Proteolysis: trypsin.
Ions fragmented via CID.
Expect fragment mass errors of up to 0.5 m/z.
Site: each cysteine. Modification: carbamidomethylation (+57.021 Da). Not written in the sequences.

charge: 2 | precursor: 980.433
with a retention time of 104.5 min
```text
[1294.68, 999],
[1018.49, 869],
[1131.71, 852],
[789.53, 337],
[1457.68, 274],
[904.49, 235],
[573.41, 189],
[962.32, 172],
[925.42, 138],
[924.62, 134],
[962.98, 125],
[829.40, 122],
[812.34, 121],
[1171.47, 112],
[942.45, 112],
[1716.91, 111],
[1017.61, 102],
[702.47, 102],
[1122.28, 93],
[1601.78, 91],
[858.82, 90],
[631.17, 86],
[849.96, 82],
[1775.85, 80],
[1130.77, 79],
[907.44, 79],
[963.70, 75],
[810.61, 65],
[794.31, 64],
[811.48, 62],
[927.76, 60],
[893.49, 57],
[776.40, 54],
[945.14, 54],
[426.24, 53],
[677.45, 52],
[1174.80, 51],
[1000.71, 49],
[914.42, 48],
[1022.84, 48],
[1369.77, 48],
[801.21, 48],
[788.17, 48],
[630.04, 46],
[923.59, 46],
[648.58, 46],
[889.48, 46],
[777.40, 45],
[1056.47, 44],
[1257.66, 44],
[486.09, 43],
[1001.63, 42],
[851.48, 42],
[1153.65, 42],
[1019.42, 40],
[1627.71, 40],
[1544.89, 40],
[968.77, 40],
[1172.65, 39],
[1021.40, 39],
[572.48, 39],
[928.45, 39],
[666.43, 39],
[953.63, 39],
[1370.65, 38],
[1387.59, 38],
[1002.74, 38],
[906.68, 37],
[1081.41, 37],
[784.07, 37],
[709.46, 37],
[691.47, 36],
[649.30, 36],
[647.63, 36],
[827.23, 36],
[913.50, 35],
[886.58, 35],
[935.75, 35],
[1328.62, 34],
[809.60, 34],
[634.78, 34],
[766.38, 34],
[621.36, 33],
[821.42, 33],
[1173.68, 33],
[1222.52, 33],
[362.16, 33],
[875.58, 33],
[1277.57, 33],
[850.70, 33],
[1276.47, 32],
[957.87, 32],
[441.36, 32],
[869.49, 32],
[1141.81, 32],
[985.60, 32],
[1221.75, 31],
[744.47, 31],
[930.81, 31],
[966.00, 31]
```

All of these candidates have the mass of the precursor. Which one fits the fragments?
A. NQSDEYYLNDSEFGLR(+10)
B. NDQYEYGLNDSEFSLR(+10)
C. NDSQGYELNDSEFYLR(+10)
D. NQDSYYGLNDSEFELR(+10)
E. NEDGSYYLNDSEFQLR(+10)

Answer: E (NEDGSYYLNDSEFQLR(+10)).

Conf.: 99%
Peak identities: y3 (426.24), y4 (573.41), b6-NH3 (649.30), b6 (666.43), y5 (702.47), y6 (789.53), b7-NH3 (812.34), b7 (829.40), y14-H2O(2+) (849.96), y14(2+) (858.82), y7-H2O (886.58), y7 (904.49), b8-NH3 (925.42), b8 (942.45), y8 (1018.49), y8 M+1 (1019.42), b9 (1056.47), y9 (1131.71), b10 (1171.47), b10 M+1 (1172.65), y10 (1294.68), b12 (1387.59), y11 (1457.68), y12 (1544.89), y13 (1601.78), y14 (1716.91), b15 (1775.85)